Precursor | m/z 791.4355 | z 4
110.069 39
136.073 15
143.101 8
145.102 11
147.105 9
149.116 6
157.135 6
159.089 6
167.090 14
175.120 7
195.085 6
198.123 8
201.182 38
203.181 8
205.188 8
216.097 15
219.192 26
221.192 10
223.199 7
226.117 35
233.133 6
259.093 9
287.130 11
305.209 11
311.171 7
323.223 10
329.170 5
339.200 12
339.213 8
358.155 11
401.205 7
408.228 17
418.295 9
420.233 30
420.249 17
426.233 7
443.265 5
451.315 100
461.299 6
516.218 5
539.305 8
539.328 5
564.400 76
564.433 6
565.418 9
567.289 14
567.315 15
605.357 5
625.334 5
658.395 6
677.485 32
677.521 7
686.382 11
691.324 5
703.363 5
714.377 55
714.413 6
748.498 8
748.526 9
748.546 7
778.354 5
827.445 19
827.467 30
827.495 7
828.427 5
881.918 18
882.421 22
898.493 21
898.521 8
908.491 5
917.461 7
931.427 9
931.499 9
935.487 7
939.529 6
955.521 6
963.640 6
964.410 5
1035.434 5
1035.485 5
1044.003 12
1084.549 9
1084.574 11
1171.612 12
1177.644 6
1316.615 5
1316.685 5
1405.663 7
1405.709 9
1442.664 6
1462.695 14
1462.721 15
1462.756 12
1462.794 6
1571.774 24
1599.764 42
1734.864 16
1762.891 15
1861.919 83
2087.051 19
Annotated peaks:
- imm(H), 110.069
- imm(Y), 136.073
- internal PQ-CO, 198.123
- internal SQ, 216.097
- internal PQ, 226.117
- internal PQL, 339.200
- internal FFI, 408.228
- b1, 420.233
- internal PQLS, 426.233
- y1, 451.315
- a2, 539.305
- y2, 564.400
- b2, 567.315
- internal PQLSQA, 625.334
- y3, 677.485
- a3, 686.382
- b3, 714.377
- y4, 748.526
- b4, 827.467
- b13^2, 881.918
- b13^2 M+1, 882.421
- b5, 898.493
- b6, 955.521
- b16-NH3^2, 1035.485
- b16^2, 1044.003
- b7, 1084.549
- b8, 1171.612
- b10, 1405.709
- b11, 1462.721
- a12, 1571.774
- b12, 1599.764
- b14, 1861.919
- b16, 2087.051
Top candidate: (itraq8)-DFFIAGESYAGHYVPQLSQAILK(itraq8) - 99%
Chemical formula: C134[13C]14H224N34[15N]2O40
Calculated mass: 3161.7011 Da
Mass error: +3.7 ppm
Matched intensity: 58%
Measured neutral mass: 3161.713 Da
Order taken from the database: Y9-A10, P15-Q16, L17-Q19

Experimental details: The sample was prepared from Arachis hypogaea. Recorded for this sample: run type: fraction series; material: shell; extract: high-pH reversed-phase peptide fraction; itraq channels: mixed treatment conditions. The digesting enzyme was trypsin. Instrument | TripleTOF 5600.